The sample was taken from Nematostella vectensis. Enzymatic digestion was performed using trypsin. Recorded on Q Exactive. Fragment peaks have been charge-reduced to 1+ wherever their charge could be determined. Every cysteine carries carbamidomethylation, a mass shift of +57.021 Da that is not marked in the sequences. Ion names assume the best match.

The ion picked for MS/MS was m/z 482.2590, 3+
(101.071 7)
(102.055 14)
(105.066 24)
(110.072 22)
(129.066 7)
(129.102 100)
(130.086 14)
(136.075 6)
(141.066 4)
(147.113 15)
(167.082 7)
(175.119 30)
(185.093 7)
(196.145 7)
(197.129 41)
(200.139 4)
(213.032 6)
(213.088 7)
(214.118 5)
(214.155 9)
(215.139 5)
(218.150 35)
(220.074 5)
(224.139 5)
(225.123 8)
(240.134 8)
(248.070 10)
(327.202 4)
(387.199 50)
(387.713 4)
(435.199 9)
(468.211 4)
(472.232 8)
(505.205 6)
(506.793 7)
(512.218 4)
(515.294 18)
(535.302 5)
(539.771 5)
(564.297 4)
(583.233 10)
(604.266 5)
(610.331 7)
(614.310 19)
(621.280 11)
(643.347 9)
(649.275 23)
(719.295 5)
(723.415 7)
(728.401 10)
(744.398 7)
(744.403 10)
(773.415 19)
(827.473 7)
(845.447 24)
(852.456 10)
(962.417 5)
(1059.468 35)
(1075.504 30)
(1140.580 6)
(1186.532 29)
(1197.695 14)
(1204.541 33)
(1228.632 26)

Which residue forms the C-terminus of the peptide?
Lysine, symbol K.

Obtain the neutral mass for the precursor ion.
Multiplying (m/z − 1.00728) by 3 gives a neutral mass of 1443.755 Da.

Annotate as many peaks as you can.
102.055 (imm E), 129.102 (y1-H2O), 130.086 (y1-NH3), 147.113 (y1), 200.139 (y2-H2O), 218.150 (y2), 220.074 (a2), 248.070 (b2), 505.205 (b4), 535.302 (y10++), 614.310 (b11++), 728.401 (y7), 827.473 (y8), 1197.695 (y11)

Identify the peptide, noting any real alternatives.
SCKEIVAARPDAK - secure, 99%

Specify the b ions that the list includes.
b2, b4 and b11.

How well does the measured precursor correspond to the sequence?
The calculated m/z comes out at 482.2574, for an error of +3.3 ppm.